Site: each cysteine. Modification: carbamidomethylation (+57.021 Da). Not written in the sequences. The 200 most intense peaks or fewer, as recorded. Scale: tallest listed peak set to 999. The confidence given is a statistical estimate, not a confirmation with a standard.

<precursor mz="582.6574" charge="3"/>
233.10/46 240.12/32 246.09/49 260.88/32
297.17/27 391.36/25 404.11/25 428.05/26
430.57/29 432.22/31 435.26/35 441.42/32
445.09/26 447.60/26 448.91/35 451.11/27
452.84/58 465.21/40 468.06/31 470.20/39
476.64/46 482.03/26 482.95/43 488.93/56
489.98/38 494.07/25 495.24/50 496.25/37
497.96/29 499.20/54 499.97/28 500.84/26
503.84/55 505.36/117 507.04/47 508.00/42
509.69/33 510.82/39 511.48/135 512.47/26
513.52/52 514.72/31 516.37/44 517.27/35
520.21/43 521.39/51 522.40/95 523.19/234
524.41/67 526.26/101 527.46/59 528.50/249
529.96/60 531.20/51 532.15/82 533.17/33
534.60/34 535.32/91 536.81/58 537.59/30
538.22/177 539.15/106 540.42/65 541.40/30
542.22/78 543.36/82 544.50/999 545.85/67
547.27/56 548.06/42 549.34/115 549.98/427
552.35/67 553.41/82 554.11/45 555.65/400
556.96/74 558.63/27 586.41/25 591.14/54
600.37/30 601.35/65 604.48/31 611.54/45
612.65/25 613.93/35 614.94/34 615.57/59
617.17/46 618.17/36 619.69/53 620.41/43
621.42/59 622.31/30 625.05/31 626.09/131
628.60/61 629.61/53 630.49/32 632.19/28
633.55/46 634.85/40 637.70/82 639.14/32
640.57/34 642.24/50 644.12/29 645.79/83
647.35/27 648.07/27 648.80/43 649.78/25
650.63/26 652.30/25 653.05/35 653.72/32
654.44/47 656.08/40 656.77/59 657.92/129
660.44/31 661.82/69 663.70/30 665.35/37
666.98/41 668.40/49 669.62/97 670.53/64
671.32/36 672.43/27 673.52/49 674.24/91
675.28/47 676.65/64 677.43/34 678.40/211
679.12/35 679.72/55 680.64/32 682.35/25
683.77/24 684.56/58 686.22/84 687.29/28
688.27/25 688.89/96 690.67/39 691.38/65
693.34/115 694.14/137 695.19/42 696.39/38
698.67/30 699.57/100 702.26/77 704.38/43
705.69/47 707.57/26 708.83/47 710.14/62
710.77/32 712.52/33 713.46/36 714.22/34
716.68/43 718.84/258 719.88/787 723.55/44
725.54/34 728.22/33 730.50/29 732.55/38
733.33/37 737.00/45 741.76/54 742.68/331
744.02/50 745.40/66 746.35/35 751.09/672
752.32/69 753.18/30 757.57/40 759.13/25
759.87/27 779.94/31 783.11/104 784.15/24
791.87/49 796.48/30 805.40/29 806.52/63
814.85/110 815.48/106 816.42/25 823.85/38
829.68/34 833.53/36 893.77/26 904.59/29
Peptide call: DM[Oxidation]KNVKRLAEIGEKV (prob. 99%)
Mods: oxidation on M2; Mass error: -0.1 ppm; Bonds covered: 8 of 14; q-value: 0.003; Protein match: Uncharacterized hydrolase C25B8.12c (SPAC25B8.12c, Q9UTA6); Location: 136-150; Protein's organism: Schizosaccharomyces pombe; Residues the ladder does not order: V5-A9, E10-I11, G12-E13
Fragment ions:
- y6, 674.24
- y12 2+, 678.40
- y13 2+ +K, 742.68
- y14 3+ +M[Oxidation], 544.50
- b4, 505.36
- b11 2+, 657.92
- b13 2+ +GE, 751.09
- b14 2+ +K, 814.85
- y6 isotope, 675.28

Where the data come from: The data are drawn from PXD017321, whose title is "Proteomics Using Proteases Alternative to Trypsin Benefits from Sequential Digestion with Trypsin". Species sampled: Schizosaccharomyces pombe OY26. The instrument was LTQ Orbitrap Elite, and the fragmentation method was CID. Fragment tolerance: 0.5 m/z.